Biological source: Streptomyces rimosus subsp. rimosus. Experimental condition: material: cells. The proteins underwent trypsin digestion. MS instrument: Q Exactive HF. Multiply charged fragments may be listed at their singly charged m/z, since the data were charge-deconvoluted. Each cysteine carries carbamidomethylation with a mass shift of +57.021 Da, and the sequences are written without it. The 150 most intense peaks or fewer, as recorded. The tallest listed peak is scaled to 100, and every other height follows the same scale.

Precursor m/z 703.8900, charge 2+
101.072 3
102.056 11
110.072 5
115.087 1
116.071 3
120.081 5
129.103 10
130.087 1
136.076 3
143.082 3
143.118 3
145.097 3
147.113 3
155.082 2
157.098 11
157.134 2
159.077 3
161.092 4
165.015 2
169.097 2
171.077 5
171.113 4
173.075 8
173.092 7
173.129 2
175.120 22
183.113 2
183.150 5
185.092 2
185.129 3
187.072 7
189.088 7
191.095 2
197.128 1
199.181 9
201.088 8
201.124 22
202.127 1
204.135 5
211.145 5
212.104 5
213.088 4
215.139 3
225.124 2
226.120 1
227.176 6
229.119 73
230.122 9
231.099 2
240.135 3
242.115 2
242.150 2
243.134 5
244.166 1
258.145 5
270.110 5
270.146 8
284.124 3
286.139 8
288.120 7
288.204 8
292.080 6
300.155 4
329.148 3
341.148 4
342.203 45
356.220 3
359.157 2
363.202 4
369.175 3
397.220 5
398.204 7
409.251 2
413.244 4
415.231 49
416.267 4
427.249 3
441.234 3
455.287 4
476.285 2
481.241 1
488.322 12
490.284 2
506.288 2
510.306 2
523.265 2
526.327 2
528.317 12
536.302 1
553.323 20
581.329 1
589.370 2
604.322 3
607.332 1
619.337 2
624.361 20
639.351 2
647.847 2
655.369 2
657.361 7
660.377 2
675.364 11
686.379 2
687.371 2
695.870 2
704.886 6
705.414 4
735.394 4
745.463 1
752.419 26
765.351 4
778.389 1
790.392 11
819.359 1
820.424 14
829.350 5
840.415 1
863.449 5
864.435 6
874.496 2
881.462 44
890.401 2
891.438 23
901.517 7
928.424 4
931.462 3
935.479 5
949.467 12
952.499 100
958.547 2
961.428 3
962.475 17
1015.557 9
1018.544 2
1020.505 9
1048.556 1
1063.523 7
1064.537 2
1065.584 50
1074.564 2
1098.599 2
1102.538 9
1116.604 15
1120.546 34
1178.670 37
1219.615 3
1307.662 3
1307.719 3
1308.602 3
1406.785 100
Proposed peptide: VELLAEQAHQLR [firm]
Elemental formula: C61H103N19O19
Protein: 1-deoxy-D-xylulose 5-phosphate reductoisomerase (dxr, A0ABY3YXB5)
Taxon: Streptomyces rimosus
Neutral mass: 1405.765 Da
Labelled peaks: 101.072 [imm Q] | 102.056 [imm E] | 110.072 [imm H] | 157.134 [LA-28 internal] | 173.092 [AE-28 internal] | 175.120 [y1] | 185.129 [LA internal] | 199.181 [LL-28 internal] | 201.088 [AE internal] | 201.124 [a2] | 202.127 [a2 13C] | 215.139 [EL-28 internal] | 225.124 [EL-18 internal] | 227.176 [LL internal] | 229.119 [b2] | 230.122 [b2 13C] | 242.150 [QL internal] | 243.134 [EL internal] | 288.204 [y2] | 329.148 [AEQ internal] | 342.203 [b3] | 356.220 [ELL internal] | 416.267 [y3] | 441.234 [y7^2] | 455.287 [b4] | 526.327 [b5] | 553.323 [y4] | 581.329 [y10-17^2] | 607.332 [y5-17] | 624.361 [y5] | 655.369 [b6] | 735.394 [y6-17] | 752.419 [y6] | 863.449 [y7-18] | 864.435 [y7-17] | 881.462 [y7] | 935.479 [y8-17] | 952.499 [y8] | 1048.556 [y9-17] | 1065.584 [y9] | 1178.670 [y10] | 1307.719 [y11] | 1406.785 [p]